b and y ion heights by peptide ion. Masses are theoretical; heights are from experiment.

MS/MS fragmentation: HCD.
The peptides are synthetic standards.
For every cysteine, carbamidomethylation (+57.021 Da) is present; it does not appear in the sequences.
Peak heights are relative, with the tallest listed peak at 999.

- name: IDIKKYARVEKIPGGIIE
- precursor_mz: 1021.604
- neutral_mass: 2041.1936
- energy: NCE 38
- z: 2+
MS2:
148.060 | 216 [y1+]
229.118 | 701 [b2+]
261.145 | 551 [y2+]
342.202 | 145 [b3+]
470.297 | 62 [b4+]
585.324 | 658 [y6+]
598.392 | 144 [b5+]
672.904 | 150 [b11++]
698.408 | 132 [y7+]
729.446 | 219 [b12++]
761.456 | 137 [b6+]
777.972 | 66 [b13++]
832.493 | 141 [b7+]
834.993 | 163 [b15++]
891.535 | 144 [b16++]
988.594 | 334 [b8+]
1216.705 | 485 [b10+]
1281.753 | 180 [y12+]
1344.800 | 999 [b11+]
1444.816 | 239 [y13+]
1457.884 | 325 [b12+]
1572.911 | 183 [y14+]
$$$$

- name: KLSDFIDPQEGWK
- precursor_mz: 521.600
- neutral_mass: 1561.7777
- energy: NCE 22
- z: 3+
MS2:
147.113 | 38 [y1+]
242.186 | 38 [b2+]
296.160 | 5 [b5++]
324.161 | 6 [y5++]
329.218 | 27 [b3+]
333.192 | 5 [y2+]
352.703 | 98 [b6++]
372.687 | 999 [y6++]
390.214 | 66 [y3+]
410.216 | 111 [b7++]
430.201 | 316 [y7++]
444.245 | 73 [b4+]
458.742 | 12 [b8++]
486.743 | 19 [y8++]
519.256 | 116 [y4+]
522.772 | 13 [b9++]
587.293 | 17 [b10++]
591.314 | 956 [b5+]
647.315 | 63 [y5+]
704.398 | 295 [b6+]
708.843 | 20 [b12++]
744.367 | 810 [y6+]
819.425 | 495 [b7+]
859.394 | 514 [y7+]
916.477 | 7 [b8+]
972.479 | 13 [y8+]
$$$$

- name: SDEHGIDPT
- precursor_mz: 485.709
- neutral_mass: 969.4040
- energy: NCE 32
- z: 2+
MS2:
120.066 | 146 [y1+]
203.066 | 53 [b2+]
217.118 | 999 [y2+]
332.145 | 44 [y3+]
377.654 | 58 [b7++]
426.180 | 19 [b8++]
469.168 | 201 [b4+]
526.189 | 310 [b5+]
639.273 | 202 [b6+]
754.300 | 979 [b7+]
768.352 | 11 [y7+]
851.353 | 9 [b8+]
$$$$

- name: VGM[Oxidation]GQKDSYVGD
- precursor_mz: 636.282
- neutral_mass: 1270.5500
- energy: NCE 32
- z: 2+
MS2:
134.045 | 376 [y1+]
157.097 | 276 [b2+]
191.066 | 892 [y2+]
290.135 | 280 [y3+]
304.133 | 89 [b3+]
361.154 | 35 [b4+]
366.671 | 17 [b7++]
410.187 | 72 [b8++]
453.198 | 14 [y4+]
484.720 | 37 [y9++]
489.213 | 174 [b5+]
491.719 | 119 [b9++]
541.253 | 11 [b10++]
586.748 | 12 [y11++]
617.308 | 69 [b6+]
732.334 | 95 [b7+]
783.352 | 74 [y7+]
819.367 | 284 [b8+]
911.411 | 21 [y8+]
968.432 | 141 [y9+]
982.430 | 999 [b9+]
1081.498 | 134 [b10+]
1115.467 | 15 [y10+]
1138.520 | 22 [b11+]
1172.489 | 56 [y11+]
$$$$

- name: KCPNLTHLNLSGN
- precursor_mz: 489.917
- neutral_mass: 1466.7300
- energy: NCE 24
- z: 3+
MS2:
133.061 | 781 [y1+]
190.082 | 427 [y2+]
277.114 | 107 [y3+]
289.133 | 95 [b2+]
390.198 | 18 [y4+]
426.213 | 35 [b7++]
482.755 | 64 [b8++]
500.229 | 21 [b4+]
539.777 | 689 [b9++]
596.319 | 999 [b10++]
617.325 | 41 [y6+]
639.835 | 779 [b11++]
668.346 | 924 [b12++]
714.360 | 18 [b6+]
851.419 | 24 [b7+]
964.503 | 19 [b8+]
$$$$

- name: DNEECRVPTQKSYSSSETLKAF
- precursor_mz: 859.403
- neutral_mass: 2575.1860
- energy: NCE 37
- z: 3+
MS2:
166.086 | 305 [y1+]
230.077 | 523 [b2+]
237.123 | 176 [y2+]
359.120 | 235 [b3+]
365.218 | 437 [y3+]
478.302 | 84 [y4+]
488.162 | 66 [b4+]
551.235 | 49 [b9++]
722.828 | 326 [b12++]
804.294 | 798 [b6+]
903.362 | 999 [b7+]
1049.953 | 68 [b18++]
1101.463 | 301 [b9+]
1229.521 | 283 [b10+]
1347.679 | 48 [y12+]
1357.616 | 79 [b11+]
$$$$

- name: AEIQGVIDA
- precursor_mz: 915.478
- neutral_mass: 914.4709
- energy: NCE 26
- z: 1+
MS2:
201.087 | 224 [b2+]
205.082 | 16 [y2+]
314.171 | 247 [b3+]
318.166 | 72 [y3+]
417.234 | 10 [y4+]
442.230 | 156 [b4+]
474.256 | 50 [y5+]
499.251 | 389 [b5+]
598.320 | 999 [b6+]
602.314 | 161 [y6+]
711.404 | 240 [b7+]
715.398 | 61 [y7+]
826.430 | 67 [b8+]
$$$$